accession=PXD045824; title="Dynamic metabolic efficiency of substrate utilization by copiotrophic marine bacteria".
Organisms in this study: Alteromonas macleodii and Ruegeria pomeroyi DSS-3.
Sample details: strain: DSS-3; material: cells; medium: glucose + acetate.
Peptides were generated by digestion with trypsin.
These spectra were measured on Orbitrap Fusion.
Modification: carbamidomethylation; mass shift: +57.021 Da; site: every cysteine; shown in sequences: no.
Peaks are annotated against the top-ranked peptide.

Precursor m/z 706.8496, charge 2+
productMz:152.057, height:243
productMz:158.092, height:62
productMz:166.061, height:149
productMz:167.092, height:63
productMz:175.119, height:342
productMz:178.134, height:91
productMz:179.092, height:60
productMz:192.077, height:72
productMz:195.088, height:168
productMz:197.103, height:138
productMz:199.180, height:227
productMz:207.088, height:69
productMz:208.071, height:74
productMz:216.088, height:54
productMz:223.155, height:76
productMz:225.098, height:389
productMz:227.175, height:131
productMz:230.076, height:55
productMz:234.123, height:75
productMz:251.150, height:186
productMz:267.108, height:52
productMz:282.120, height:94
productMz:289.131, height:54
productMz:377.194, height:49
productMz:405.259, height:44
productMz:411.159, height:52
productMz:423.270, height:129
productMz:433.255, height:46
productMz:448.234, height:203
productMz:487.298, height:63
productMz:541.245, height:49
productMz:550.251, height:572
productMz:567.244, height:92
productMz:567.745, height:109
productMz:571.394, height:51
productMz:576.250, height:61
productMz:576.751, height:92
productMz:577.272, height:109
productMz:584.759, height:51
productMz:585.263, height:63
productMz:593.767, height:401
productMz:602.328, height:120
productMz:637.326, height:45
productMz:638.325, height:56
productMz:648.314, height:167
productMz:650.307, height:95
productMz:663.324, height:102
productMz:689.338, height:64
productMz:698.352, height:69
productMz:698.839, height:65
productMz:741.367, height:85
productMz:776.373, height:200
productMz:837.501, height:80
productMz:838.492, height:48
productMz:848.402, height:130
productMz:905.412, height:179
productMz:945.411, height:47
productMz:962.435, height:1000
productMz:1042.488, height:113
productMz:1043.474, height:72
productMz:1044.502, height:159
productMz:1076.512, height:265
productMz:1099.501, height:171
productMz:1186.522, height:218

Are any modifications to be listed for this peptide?
No, none to report.

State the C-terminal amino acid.
Arginine (R)

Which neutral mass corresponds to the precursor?
(m/z − 1.00728) × 2 = 1411.685 Da.

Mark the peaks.
175.119,y1
377.194,y3
448.234,y4
577.272,y5
648.314,y6
776.373,y7
905.412,y8
962.435,y9
1099.501,y10
550.251,y10²⁺
1186.522,y11
593.767,y11²⁺
650.307,y12²⁺
227.175,b2
637.326,b6
158.092,y1-NH3
289.131,y2-NH3
945.411,y9-NH3
541.245,y10-H2O²⁺
584.759,y11-H2O²⁺
433.255,b4-H2O
199.180,a2
167.092,int(HG-CO)
195.088,int(HG)
197.103,int(SH-CO)
207.088,int(SH-H2O)
225.098,int(SH)
282.120,int(SHG)
411.159,int(SHGE)
585.263,y11-H2O²⁺ M+1

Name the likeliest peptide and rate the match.
LLSHGEQAEAAMR, probability 99%